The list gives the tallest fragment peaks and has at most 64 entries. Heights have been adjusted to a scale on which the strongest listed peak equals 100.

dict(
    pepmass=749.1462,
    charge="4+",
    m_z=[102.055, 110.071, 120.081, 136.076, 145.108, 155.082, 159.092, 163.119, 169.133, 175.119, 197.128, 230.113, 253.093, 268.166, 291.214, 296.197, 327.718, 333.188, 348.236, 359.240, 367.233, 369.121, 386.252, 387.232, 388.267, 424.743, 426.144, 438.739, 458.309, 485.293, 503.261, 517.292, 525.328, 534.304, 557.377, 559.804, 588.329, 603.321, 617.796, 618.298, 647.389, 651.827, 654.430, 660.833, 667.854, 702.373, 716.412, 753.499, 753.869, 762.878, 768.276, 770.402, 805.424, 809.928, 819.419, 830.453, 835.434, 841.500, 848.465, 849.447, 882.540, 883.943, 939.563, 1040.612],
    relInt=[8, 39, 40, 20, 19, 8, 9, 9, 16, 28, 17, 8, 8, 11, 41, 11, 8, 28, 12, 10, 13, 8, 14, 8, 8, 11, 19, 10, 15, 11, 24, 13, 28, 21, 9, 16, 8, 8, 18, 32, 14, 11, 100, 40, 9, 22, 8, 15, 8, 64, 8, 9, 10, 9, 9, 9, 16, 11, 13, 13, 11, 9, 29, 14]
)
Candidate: [iTRAQ4plex]-EIFISNITQANPGIVTC[Carbamidomethyl]LESHPHK[iTRAQ4plex]
Match probability: 90%
Other possibilities: n/a
Chemical formula: C127[13C]6H213N35[15N]2O39S; Precursor mass error: -4.2 ppm; Intensity explained: 29%; Protein match: Ubiquitin-like modifier-activating enzyme 6 (Uba6, Q8C7R4); Organism: Mus musculus; Order taken from the database: E1-I2, S5-N6, I7-N11, P12-H21, P22-H23
Peak labels: 102.055 E immonium; 110.071 H immonium; 120.081 F immonium; 145.108 intact tag; 268.166 int. PGI; 291.214 y1; 359.240 a2; 367.233 int. PGIV; 387.232 b2; 525.328 y3; 534.304 b3; 618.298 y9-17^2; 647.389 b4; 716.412 b5-18; 809.928 y13^2; 830.453 b6-18; 848.465 b6

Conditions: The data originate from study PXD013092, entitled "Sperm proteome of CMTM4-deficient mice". This one is from Mus musculus. Conditions of this sample: material: sperm; itraq mix: Cmtm4 knockout and wild type. Enzyme used for proteolysis: trypsin. Instrument: Q Exactive.